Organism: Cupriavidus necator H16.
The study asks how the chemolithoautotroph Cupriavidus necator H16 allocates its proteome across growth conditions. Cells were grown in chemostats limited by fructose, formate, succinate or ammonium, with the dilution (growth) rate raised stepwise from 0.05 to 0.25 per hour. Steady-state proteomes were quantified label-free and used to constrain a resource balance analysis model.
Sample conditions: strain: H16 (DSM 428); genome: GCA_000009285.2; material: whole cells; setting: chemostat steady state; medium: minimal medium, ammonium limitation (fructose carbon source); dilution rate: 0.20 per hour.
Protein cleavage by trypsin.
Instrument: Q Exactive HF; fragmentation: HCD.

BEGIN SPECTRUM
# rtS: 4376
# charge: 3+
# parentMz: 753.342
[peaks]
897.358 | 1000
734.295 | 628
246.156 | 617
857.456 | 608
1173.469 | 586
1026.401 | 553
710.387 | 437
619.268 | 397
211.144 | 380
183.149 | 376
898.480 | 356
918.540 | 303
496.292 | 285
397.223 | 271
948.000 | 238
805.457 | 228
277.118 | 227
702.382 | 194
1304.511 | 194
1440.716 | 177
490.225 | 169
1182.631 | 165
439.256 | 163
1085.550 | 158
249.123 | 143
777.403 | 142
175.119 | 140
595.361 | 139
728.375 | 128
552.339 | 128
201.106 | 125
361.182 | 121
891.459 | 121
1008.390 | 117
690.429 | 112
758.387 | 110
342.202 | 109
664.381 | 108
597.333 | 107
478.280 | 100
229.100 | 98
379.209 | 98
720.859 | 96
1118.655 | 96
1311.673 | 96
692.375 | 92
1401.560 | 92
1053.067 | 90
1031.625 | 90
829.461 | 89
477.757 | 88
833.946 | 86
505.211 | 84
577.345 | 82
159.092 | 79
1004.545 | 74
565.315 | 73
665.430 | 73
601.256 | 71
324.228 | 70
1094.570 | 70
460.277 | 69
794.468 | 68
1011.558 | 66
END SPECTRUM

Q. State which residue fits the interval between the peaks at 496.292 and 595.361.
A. Difference 99.069, in line with valine (V) (residue mass 99.068).

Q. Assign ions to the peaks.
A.
175.119  y_1
246.156  y_2
361.182  y_3
490.225  y_4
619.268  y_5
734.295  y_6
897.358  y_7
1026.401  y_8
1173.469  y_9
1304.511  y_10
1401.560  y_11
211.144  b_2
397.223  b_3
496.292  b_4
595.361  b_5
710.387  b_6
857.456  b_7
1085.550  b_9
601.256  y_5-18
1008.390  y_8-18
379.209  b_3-18
478.280  b_4-18
577.345  b_5-18
692.375  b_6-18
183.149  a_2
829.461  a_7
201.106  int(PM-28)
229.100  int(PM)
249.123  int(FE-28)
277.118  int(FE)
505.211  int(PMFE)
159.092  immonium W

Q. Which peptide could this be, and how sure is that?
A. PLWVVDFPMFEYDEEDAR [99%]

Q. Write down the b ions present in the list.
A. b2, b3, b4, b5, b6, b7 and b9.

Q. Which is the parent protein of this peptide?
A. Aspartate--tRNA(Asp/Asn) ligase (aspS, Q0KEG8), residues 436 to 453.

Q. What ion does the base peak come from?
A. Ion: y_7. m/z: 897.358. Corresponds to the last 7 residues (YDEEDAR), charge 1+.